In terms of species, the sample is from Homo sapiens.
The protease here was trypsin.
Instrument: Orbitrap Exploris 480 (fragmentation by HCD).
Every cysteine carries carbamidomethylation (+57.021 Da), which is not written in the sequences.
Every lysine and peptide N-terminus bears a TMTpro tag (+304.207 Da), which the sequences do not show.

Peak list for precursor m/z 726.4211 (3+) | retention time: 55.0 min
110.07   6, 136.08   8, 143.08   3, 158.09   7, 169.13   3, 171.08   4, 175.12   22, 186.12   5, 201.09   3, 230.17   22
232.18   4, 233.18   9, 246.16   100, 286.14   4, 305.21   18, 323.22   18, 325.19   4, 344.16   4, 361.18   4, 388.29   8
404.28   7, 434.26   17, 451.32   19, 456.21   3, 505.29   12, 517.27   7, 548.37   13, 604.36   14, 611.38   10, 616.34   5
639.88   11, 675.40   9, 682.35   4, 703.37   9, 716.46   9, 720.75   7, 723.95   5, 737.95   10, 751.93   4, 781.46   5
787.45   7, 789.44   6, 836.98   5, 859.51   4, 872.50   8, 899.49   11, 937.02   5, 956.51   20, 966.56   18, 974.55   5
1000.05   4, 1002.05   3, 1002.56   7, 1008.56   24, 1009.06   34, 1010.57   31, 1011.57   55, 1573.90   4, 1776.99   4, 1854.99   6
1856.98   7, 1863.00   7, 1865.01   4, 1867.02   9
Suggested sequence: EAVANKGPVSVGVDAR
Reliability: 0.99
Could also be: none found
Precursor error: -2.1 ppm
Organism: Homo sapiens
What each peak is:
m/z 175.12: y1
m/z 246.16: y2
m/z 361.18: y3
m/z 517.27: y5
m/z 616.34: y6
m/z 703.37: y7
m/z 899.49: y9
m/z 956.51: y10
m/z 751.93: y12++
m/z 1573.90: y13
m/z 787.45: y13++
m/z 836.98: y14++
m/z 872.50: y15++
m/z 434.26: b1
m/z 505.29: b2
m/z 604.36: b3
m/z 675.40: b4
m/z 789.44: b5
m/z 611.38: b6++
m/z 639.88: b7++
m/z 737.95: b9++
m/z 781.46: b10++
m/z 859.51: b12++
m/z 966.56: b14++
m/z 158.09: y1-NH3
m/z 344.16: y3-NH3
m/z 720.75: parent-NH3+++
m/z 286.14: int. VDA
m/z 305.21: tag ion